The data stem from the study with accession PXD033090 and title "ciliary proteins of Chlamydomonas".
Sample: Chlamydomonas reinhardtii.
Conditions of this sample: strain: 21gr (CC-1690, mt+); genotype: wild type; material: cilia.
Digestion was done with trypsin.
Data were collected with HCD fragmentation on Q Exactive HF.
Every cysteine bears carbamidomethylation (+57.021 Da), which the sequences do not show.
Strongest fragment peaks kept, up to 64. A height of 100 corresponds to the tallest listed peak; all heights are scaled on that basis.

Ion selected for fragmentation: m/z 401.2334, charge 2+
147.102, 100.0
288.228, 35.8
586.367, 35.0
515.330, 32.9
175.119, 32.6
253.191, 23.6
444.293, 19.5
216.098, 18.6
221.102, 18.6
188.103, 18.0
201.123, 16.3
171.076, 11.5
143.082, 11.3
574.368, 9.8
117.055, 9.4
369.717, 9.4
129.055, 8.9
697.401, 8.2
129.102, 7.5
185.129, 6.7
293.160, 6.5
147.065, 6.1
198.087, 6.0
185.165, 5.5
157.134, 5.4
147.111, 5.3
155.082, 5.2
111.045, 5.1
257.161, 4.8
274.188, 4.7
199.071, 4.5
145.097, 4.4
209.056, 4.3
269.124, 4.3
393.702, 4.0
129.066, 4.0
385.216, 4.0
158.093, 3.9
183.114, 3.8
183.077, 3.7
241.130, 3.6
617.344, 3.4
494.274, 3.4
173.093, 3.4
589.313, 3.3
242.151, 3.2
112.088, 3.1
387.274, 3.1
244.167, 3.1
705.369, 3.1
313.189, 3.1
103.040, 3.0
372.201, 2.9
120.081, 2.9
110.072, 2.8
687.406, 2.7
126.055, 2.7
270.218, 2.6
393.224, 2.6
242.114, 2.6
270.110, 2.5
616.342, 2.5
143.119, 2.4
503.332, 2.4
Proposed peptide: NTAAGLVR 99%
Modifications: none | Precursor error: +2.2 ppm | Measured neutral mass: 800.452 Da | Order taken from the database: N1-T2
Assignments: {"Imm-R-NH3": 112.088, "y1-NH3": 158.093, "y1": 175.119, "a2": 188.103, "b2-H2O": 198.087, "b2-NH3": 199.071, "b2": 216.098, "AGL internal": 242.151, "y2-NH3": 257.161, "b3-H2O": 269.124, "b3-NH3": 270.110, "y2": 274.188, "AAGL internal": 313.189, "y3": 387.274, "y4": 444.293, "y5": 515.330, "y6": 586.367}